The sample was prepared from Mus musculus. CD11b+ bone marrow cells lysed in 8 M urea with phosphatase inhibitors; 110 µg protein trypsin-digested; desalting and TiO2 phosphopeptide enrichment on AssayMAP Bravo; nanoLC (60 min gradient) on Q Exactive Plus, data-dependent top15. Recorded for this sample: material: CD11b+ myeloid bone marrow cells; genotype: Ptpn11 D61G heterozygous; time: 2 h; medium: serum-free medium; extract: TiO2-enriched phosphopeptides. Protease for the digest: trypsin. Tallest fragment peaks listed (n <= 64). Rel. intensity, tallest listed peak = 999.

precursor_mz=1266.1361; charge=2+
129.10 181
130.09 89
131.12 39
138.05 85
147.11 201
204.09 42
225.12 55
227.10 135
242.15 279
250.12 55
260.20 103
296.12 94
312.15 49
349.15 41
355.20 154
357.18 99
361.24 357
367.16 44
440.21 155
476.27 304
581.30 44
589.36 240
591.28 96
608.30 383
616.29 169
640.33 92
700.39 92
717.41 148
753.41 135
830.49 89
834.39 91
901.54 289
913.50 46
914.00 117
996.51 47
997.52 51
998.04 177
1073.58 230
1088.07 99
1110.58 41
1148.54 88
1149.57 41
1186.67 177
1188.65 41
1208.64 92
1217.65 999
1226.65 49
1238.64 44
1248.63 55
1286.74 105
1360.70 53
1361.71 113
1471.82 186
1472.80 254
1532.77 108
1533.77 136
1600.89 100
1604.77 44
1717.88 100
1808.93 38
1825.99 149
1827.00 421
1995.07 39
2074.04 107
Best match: LQES(ph)PAPEKGEVLGDALQLDTLK, very high, 99%
PTMs: phosphorylation on S4
Molecular formula: C107H180N27O41P
Calculated mass: 2530.2568 Da
Precursor mass error: +0.3 ppm
Bonds covered: 13 of 22
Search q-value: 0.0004
Taxon: Mus musculus
Observed mass: 2530.258 Da
Peak labels: 608.30 b6-H3PO4+; 361.24 y3+; 476.27 y4+; 901.54 y8+; 242.15 b2+; 589.36 y5+; 1073.58 y10+; 147.11 y1+; 1471.82 y14+; 129.10 y1-H2O+; 1186.67 y11+; 440.21 b4-H3PO4+; 355.20 int. PEK; 1825.99 y17+; 717.41 y6+; 1533.77 b15-H3PO4+ isotope; 227.10 int. PE; 1532.77 b15-H3PO4+; 260.20 y2+; 357.18 int. QLD; 700.39 y6-NH3+; 640.33 int. PEKGEV; 834.39 b8-H3PO4+; 830.49 y7+; 130.09 y1-NH3+; 1148.54 b11-H3PO4+; 225.12 b2-NH3+; 1360.70 b13-H3PO4+; 913.50 y17++